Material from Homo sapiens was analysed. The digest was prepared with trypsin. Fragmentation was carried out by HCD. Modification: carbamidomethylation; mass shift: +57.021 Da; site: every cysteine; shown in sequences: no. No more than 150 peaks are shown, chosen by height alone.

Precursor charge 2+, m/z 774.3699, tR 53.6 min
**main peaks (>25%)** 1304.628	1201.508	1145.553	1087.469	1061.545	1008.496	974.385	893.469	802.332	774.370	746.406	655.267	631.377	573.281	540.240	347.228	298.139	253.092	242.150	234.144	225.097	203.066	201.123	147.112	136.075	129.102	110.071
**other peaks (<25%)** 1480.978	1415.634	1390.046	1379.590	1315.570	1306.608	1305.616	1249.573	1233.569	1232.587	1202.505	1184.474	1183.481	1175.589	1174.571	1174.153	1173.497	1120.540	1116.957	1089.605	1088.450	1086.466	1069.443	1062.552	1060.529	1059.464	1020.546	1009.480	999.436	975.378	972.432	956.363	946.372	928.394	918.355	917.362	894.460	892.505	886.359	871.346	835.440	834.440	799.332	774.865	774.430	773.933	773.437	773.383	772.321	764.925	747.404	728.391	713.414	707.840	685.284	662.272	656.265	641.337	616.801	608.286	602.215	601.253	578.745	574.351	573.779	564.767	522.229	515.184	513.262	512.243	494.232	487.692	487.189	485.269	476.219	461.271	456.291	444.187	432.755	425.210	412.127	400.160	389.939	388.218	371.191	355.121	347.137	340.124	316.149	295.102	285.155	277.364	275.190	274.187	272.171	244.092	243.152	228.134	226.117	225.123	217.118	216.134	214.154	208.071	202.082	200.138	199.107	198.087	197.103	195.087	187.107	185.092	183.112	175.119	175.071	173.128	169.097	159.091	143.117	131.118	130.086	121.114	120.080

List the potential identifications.
1. DSLSHDFN(deam)GLNLSK - almost certain

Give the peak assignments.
[(110.071, "imm H"), (120.080, "imm F"), (129.102, "y1-H2O"), (130.086, "y1-NH3"), (147.112, "y1"), (173.128, "int SL-CO"), (175.071, "a2"), (183.112, "int SL-H2O"), (197.103, "int SH-CO"), (200.138, "int LN-CO"), (201.123, "int SL"), (203.066, "b2"), (216.134, "y2-H2O"), (217.118, "y2-NH3"), (225.097, "int SH"), (228.134, "int LN"), (234.144, "y2"), (253.092, "int HD"), (285.155, "int GLN"), (298.139, "b3-H2O"), (316.149, "b3"), (340.124, "int SHD"), (347.228, "y3"), (400.160, "int HDF"), (425.210, "int SLSH"), (461.271, "y4"), (487.189, "int SHDF"), (512.243, "a5"), (515.184, "int HDFN(deam)"), (522.229, "b5-H2O"), (540.240, "b5"), (564.767, "y10-NH3++"), (573.281, "y10++"), (573.779, "y10++ isotope"), (574.351, "y5"), (601.253, "b11++"), (608.286, "y11-NH3++"), (616.801, "y11++"), (631.377, "y6"), (655.267, "b6"), (656.265, "b6 isotope"), (728.391, "y7-H2O"), (746.406, "y7"), (747.404, "y7 isotope"), (774.370, "p++"), (774.865, "p++ isotope"), (802.332, "b7"), (893.469, "y8"), (917.362, "b8"), (956.363, "b9-H2O"), (974.385, "b9"), (1008.496, "y9"), (1059.464, "a10"), (1087.469, "b10"), (1145.553, "y10"), (1184.474, "b11-NH3"), (1201.508, "b11"), (1202.505, "b11 isotope"), (1232.587, "y11")]

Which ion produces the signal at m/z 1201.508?
m/z 1201.508, ion b11, the first 11 residues (DSLSHDFNGLN), charge 1+.